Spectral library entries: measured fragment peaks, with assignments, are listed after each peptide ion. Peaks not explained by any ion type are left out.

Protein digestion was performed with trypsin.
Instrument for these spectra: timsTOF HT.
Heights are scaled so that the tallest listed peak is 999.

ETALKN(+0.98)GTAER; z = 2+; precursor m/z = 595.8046
302.134 93 b3
533.267 390 y5
648.295 999 y6
658.345 176 b6
776.391 678 y7
889.474 95 y8
960.517 325 y9
1061.568 303 y10
Probability: 0.99